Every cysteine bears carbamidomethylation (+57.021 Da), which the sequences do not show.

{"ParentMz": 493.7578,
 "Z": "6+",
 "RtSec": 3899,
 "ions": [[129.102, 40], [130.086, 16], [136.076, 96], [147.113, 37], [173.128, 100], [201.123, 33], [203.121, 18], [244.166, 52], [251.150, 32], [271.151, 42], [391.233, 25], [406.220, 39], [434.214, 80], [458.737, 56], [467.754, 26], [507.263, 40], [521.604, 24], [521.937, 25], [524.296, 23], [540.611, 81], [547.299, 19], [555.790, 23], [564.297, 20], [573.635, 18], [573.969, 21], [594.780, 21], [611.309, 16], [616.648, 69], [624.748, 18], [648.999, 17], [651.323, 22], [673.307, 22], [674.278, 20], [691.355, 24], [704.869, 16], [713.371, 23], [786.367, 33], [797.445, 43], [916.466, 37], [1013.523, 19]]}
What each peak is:
129.102  y1-H2O
130.086  y1-NH3
136.076  Imm-Y
147.113  y1
244.166  y2
251.150  LH internal
271.151  b2
391.233  y3
406.220  a3
434.214  b3
458.737  y7++
467.754  b7++
507.263  y8++
521.604  b12+++
521.937  b12+++ 13C
524.296  b8++
540.611  b13+++
547.299  b4
555.790  y9++
573.635  b14+++
573.969  b14+++ 13C
611.309  y10-H2O++
616.648  b15+++
648.999  b16+++
673.307  PQYHF internal
691.355  y5
713.371  b11++
797.445  b6
916.466  y7
1013.523  y8
Peptide: RNYLLHHLYSQHGVEPPPQYHFPK - 99%
Molecular formula: C139H197N39O34
Calculated monoisotopic mass: 2956.4885 Da
Backbone bonds with an ion: 17 of 23
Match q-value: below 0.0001
Protein's organism: Trichoplusia ni
Residues whose order the peaks leave open: R1-N2, L5-H6, Y9-Q11, P18-Q19, Y20-H21

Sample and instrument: The material is from Trichoplusia ni. Peptides were generated by digestion with trypsin. MS/MS on Orbitrap Exploris 480, fragmentation by HCD.